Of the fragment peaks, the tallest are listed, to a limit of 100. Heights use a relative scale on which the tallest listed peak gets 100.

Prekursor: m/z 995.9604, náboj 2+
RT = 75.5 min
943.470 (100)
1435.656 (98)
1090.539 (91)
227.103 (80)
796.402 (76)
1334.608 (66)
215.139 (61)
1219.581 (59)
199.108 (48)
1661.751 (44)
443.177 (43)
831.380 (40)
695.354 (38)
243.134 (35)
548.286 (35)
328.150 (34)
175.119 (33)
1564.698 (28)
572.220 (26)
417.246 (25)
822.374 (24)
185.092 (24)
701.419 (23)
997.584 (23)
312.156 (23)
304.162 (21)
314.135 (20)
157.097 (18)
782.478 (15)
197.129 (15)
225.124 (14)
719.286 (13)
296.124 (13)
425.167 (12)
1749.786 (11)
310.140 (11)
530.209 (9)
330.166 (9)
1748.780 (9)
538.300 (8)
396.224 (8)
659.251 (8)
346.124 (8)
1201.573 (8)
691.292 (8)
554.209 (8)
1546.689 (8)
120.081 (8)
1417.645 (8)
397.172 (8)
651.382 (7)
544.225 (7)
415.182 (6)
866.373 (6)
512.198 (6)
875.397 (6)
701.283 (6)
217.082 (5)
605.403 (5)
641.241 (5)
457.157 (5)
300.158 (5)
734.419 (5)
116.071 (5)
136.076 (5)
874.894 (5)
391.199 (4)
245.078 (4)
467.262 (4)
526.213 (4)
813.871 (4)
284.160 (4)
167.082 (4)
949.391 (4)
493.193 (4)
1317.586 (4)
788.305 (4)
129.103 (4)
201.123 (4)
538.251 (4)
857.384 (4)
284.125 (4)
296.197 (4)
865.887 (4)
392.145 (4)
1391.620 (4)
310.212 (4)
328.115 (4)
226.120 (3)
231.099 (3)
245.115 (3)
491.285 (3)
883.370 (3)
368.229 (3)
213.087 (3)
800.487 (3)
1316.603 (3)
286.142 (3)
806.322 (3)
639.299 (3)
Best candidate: ELSPETDEFFTFMVE[Methyl]R
Confidence: 45%
Precursor neutral mass: 1989.906 Da
Ions assigned: 120.081 is imm. F; 157.097 is internal-SP-CO; 167.082 is internal-SP-H2O; 175.119 is y1+; 185.092 is internal-SP; 199.108 is internal-PE-CO; 201.123 is internal-LS; 213.087 is internal-ET-H2O; 215.139 is a2+; 217.082 is internal-TD; 225.124 is b2-H2O+; 227.103 is internal-PE; 231.099 is internal-ET; 243.134 is b2+; 245.078 is internal-DE; 296.124 is internal-SPE-H2O; 310.140 is internal-PET-H2O; 312.156 is b3-H2O+; 314.135 is internal-SPE; 328.115 is internal-ETD-H2O; 328.150 is internal-PET; 330.166 is b3+; 346.124 is internal-ETD; 392.145 is internal-DEF; 415.182 is internal-SPET; 417.246 is y3+; 443.177 is internal-PETD; 493.193 is internal-TDEF; 538.251 is b5-H2O+; 548.286 is y4+; 572.220 is internal-PETDE; 639.299 is b6-H2O+; 695.354 is y5+; 719.286 is internal-PETDEF; 796.402 is y6+; 822.374 is y13-H2O++; 831.380 is y13++; 865.887 is y14-H2O++; 874.894 is y14++; 875.397 is y14++ iso1; 883.370 is b8-H2O+; 943.470 is y7+; 1090.539 is y8+; 1201.573 is y9-H2O+; 1219.581 is y9+; 1316.603 is y10-H2O+; 1317.586 is y10-NH3+; 1334.608 is y10+; 1417.645 is y11-H2O+; 1435.656 is y11+; 1546.689 is y12-H2O+; 1564.698 is y12+; 1661.751 is y13+; 1748.780 is y14+; 1749.786 is y14+ iso1

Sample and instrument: The peptides result from digestion with trypsin. Acquisition: HCD on Orbitrap Exploris 480.